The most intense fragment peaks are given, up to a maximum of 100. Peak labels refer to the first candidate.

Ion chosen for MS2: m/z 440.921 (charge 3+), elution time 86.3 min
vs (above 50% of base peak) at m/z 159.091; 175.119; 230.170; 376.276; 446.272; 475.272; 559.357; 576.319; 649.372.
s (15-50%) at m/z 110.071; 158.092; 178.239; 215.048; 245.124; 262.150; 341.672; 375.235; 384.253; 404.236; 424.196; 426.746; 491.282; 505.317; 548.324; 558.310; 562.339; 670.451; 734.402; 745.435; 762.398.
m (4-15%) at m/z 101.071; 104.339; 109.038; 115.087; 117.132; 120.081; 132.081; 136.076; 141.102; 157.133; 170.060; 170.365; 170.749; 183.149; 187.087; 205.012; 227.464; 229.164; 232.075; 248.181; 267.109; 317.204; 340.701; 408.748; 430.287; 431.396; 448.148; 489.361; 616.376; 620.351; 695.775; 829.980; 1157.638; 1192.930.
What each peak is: 576.319 = b4, 446.272 = y4, 159.091 = Imm-W, 175.119 = y1, 559.357 = y5, 230.170 = whole tag, 475.272 = b3, 558.310 = b4-H2O, 762.398 = b5, 375.235 = y3, 245.124 = y2-NH3, 734.402 = a5, 262.150 = y2, 158.092 = y1-NH3, 548.324 = a4, 404.236 = b2, 745.435 = y6, 317.204 = b1
Peptide call: [+229.1629]-SSATWLALSR, very strong, 99%
Calculated mass: 1319.7400 Da
Matched intensity: 48%
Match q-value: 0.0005
Precursor neutral mass: 1319.741 Da

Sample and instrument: Species of origin: Felis catus. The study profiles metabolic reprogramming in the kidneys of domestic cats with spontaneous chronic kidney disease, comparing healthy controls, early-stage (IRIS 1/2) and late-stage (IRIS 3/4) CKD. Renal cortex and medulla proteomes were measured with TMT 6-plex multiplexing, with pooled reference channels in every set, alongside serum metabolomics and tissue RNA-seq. Protease: trypsin. Acquisition was done on Orbitrap Fusion Lumos.